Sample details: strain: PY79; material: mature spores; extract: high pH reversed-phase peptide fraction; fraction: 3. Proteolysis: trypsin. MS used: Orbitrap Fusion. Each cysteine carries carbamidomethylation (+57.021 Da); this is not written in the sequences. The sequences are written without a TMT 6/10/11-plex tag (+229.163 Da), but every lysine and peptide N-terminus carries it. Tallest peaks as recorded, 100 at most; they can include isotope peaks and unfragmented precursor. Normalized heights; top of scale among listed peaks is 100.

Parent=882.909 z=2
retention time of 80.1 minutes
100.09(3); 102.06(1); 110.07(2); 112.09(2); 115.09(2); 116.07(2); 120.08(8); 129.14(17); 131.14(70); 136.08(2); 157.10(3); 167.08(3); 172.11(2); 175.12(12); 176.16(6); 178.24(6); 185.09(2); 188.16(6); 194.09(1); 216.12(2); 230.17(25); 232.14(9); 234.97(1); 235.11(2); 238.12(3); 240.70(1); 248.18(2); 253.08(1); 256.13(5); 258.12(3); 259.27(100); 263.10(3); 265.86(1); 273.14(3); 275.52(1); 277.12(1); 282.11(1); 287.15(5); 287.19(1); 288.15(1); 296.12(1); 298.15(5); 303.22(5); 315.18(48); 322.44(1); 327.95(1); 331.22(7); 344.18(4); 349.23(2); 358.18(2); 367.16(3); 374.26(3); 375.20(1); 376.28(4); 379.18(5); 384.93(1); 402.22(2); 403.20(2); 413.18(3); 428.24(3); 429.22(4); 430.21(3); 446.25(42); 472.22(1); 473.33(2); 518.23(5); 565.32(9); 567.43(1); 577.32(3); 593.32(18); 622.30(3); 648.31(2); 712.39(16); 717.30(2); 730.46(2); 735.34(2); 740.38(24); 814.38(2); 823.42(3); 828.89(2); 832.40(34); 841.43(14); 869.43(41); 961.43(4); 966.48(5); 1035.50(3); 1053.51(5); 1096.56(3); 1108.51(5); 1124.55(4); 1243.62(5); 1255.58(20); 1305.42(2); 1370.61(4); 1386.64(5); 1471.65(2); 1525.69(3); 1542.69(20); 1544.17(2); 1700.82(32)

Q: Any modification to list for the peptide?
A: Yes, list oxidation on M11.

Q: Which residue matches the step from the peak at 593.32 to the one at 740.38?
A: The residue matching the gap of 147.06 is phenylalanine (F), residue mass 147.07.

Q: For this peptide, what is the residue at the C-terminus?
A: Arginine, i.e. R.

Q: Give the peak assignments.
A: 131.14 tag reporter, 315.18 y3-CH4SO+, 446.25 b2+, 869.43 b5+, 832.40 y8-CH4SO+, 230.17 cleaved tag, 740.38 b4+, 1255.58 y11-CH4SO+, 593.32 b3+, 129.14 tag reporter, 712.39 a4+, 841.43 a5+, 175.12 y1+, 565.32 a3+, 232.14 y2+, 120.08 Imm-F, 331.22 b1+, 1386.64 b10+, 256.13 int(PSA), 303.22 a1+, 518.23 int(PSAFD), 966.48 b6+, 1108.51 y10-CH4SO+, 379.18 y3+, 1053.51 b7+, 1370.61 y12-CH4SO+, 1124.55 b8+, 430.21 y4-CH4SO+, 238.12 int(PSA-H2O), 428.24 b2-H2O+, 1035.50 b7-H2O+, 735.34 y7-CH4SO+, 648.31 y6-CH4SO+, 403.20 int(PSAF), 112.09 Imm-R-NH3, 102.06 Imm-E

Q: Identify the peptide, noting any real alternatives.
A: TDFFEPSAFDM[Oxidation]GR (almost certain)